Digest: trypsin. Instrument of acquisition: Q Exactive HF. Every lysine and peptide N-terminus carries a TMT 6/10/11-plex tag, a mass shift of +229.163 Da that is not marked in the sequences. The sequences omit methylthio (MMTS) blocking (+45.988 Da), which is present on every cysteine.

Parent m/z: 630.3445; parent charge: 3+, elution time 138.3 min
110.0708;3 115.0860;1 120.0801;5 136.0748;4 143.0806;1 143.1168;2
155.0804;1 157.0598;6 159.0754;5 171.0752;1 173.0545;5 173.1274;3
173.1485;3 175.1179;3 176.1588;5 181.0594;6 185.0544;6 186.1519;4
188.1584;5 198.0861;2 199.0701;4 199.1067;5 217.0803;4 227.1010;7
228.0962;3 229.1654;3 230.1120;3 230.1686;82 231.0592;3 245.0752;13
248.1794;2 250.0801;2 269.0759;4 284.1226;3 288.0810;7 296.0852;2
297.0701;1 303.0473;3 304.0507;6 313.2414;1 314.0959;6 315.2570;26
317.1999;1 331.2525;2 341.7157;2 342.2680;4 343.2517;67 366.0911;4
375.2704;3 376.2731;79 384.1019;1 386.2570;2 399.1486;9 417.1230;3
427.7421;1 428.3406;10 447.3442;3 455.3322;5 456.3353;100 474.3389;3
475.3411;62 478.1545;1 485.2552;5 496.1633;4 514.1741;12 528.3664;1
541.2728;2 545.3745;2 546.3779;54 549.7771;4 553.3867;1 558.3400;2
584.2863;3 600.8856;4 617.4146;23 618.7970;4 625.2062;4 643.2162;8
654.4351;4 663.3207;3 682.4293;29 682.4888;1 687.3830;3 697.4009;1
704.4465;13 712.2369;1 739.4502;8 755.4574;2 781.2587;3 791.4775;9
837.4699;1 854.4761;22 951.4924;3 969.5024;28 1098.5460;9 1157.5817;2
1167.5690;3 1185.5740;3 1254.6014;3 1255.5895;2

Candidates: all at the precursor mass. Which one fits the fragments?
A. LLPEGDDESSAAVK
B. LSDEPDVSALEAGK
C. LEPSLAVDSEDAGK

A, which is LLPEGDDESSAAVK.

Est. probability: 99%
Peak annotations:
* 115.09 = internal AA-CO
* 143.08 = internal AA
* 159.08 = internal SA
* 173.05 = internal GD
* 199.07 = internal ES-H2O
* 199.11 = internal PE-CO
* 217.08 = internal ES
* 227.10 = internal PE
* 230.11 = internal SAA
* 230.17 = tag ion
* 231.06 = internal DD
* 245.08 = internal DE
* 284.12 = internal PEG
* 288.08 = internal GDD
* 315.26 = a1
* 343.25 = b1
* 376.27 = y1
* 399.15 = internal PEGD
* 417.12 = internal EGDD
* 428.34 = a2
* 456.34 = b2
* 475.34 = y2
* 514.17 = internal PEGDD
* 528.37 = y3-H2O
* 546.38 = y3
* 553.39 = b3
* 617.41 = y4
* 643.22 = internal PEGDDE
* 654.44 = a4
* 682.43 = b4
* 704.45 = y5
* 739.45 = b5
* 791.48 = y6
* 854.48 = b6
* 951.49 = b7-H2O
* 969.50 = b7
* 1098.55 = b8
* 1157.58 = a9
* 1167.57 = b9-H2O
* 1185.57 = b9
* 1254.60 = b10-H2O